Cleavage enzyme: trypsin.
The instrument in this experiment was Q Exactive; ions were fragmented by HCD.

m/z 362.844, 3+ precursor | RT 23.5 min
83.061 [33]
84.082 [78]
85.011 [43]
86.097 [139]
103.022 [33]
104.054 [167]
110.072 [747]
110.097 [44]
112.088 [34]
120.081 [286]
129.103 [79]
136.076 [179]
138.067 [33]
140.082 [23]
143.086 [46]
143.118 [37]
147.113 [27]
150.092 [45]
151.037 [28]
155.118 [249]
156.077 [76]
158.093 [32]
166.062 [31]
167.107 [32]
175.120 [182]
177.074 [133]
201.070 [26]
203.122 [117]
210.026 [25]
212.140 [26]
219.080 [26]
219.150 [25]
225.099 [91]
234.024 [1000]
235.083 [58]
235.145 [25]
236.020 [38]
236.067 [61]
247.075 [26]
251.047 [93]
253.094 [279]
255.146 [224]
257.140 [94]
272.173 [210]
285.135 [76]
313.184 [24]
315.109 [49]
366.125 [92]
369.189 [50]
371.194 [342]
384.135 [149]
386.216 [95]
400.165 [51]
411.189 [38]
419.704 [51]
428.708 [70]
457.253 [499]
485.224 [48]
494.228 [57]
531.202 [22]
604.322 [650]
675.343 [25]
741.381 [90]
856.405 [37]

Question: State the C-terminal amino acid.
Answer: That is arginine (R).

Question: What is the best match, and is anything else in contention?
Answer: VMDHFANPR
Chance of being right: 0.99

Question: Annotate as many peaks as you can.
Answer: 175.120 y1 | 272.173 y2 | 386.216 y3 | 457.253 y4 | 604.322 y5 | 741.381 y6 | 371.194 y6²⁺ | 856.405 y7 | 428.708 y7²⁺ | 494.228 y8²⁺ | 158.093 y1-NH3 | 255.146 y2-NH3 | 369.189 y3-NH3 | 419.704 y7-H2O²⁺ | 485.224 y8-H2O²⁺ | 203.122 a2 | 219.080 MD-CO internal | 225.099 DH-CO internal | 247.075 MD internal | 253.094 DH internal | 257.140 HF-CO internal | 285.135 HF internal | 384.135 MDH internal | 400.165 DHF internal | 531.202 MDHF internal | 104.054 Imm-M | 110.072 Imm-H | 112.088 Imm-R-NH3 | 120.081 Imm-F

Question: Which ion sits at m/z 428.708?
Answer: m/z: 428.708 | Ion: y7²⁺ | Description: the last 7 residues (DHFANPR), charge 2+

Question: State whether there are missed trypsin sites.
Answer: None present.

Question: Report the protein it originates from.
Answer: Fe-S cluster assembly scaffold protein NifU (BIY37_09090, A0A1V6LYN0, Candidatus Brocadia), residues 7 to 15; number of other genes with the same peptide: 1.

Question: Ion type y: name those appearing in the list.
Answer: y1, y2, y3, y4, y5, y6, y7 and y8.